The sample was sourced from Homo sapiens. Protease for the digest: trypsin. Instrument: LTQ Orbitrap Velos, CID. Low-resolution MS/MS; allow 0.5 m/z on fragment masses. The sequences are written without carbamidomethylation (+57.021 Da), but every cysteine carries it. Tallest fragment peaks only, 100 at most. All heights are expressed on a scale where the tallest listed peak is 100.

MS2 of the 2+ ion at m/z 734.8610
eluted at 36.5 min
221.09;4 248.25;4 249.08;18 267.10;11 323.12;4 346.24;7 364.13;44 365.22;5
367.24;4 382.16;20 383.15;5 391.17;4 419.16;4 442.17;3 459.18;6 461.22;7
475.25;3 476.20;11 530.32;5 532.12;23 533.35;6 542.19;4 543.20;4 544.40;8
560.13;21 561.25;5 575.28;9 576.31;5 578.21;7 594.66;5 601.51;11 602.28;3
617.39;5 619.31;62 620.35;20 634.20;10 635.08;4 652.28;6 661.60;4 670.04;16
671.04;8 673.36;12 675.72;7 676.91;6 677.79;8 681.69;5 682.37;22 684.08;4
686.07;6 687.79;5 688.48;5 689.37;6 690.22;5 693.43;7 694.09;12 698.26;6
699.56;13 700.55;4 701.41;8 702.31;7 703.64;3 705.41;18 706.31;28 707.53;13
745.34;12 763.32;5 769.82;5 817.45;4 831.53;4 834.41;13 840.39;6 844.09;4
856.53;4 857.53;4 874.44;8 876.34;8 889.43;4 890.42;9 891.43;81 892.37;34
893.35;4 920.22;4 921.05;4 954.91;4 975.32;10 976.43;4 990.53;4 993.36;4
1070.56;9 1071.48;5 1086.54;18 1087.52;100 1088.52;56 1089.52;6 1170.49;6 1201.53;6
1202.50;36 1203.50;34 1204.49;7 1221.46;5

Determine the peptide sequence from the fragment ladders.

The precursor's neutral mass is 1467.707 Da, given m/z 734.8610 and charge 2+.

Starting from water plus a proton (19.018), the y series reads from the C-terminus:
y2 248.25: +229.23 = maybe D + N, or K/Q + T; order not shown
y4 476.20: +227.95 = maybe D + L/I, or E + V, or M + P, or N + N; order not shown
y5 575.28: +99.08 = V
y6 706.31: +131.03 = M
y7 834.41: +128.10 = K/Q
y8 891.43: +57.02 = G
y9 990.53: +99.10 = V
y10 1087.52: +96.99 = P
y11 1202.50: +114.98 = D
Subtracting the last y ion from MH+: 266.21 = maybe E + H; order not shown

b fragments, read from the N-terminus, starting with one proton (1.007):
b2 267.10: +266.09 = maybe E + H; order not shown
b3 382.16: +115.06 = D
b5 578.21: +196.05 = maybe P + V; order not shown
b7 763.32: +185.11 = maybe A + N, or G + K/Q; order not shown
b9 993.36: +230.04 = maybe D + D, or E + T, or M + V; order not shown
b11 1221.46: +228.10 = maybe D + L/I, or E + V, or M + P, or N + N; order not shown
Mass difference, last b ion to MH+ minus H2O: 229.24 = maybe D + N, or K/Q + T; order not shown

Reading, N- to C-terminus: (266.09 Da)DPVG(K/Q)MV(228.10 Da)(229.23 Da) (unresolved stretches are given as masses).

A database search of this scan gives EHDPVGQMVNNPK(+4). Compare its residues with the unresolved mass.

266.09 Da is EH, whose residues add up to 266.102.
228.10 Da is NN, whose residues add up to 228.086.
229.23 Da is PK(+4), whose residues add up to 229.173.
Its calculated mass is 1467.708 Da, and the precursor gives 1467.707.

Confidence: 99%
Marked peaks:
248.25,y2
476.20,y4
575.28,y5
706.31,y6
834.41,y7
891.43,y8
990.53,y9
1087.52,y10
1202.50,y11
267.10,b2
382.16,b3
578.21,b5
763.32,b7
993.36,b9
1221.46,b11
459.18,y4-NH3
689.37,y6-NH3
817.45,y7-NH3
874.44,y8-NH3
1070.56,y10-NH3
249.08,b2-H2O
364.13,b3-H2O
461.22,b4-H2O
560.13,b5-H2O
745.34,b7-H2O
876.34,b8-H2O
975.32,b9-H2O
365.22,b3-H2O 13C
383.15,b3 13C
561.25,b5-H2O 13C
892.37,y8 13C
1071.48,y10-NH3 13C
1088.52,y10 13C
1203.50,y11 13C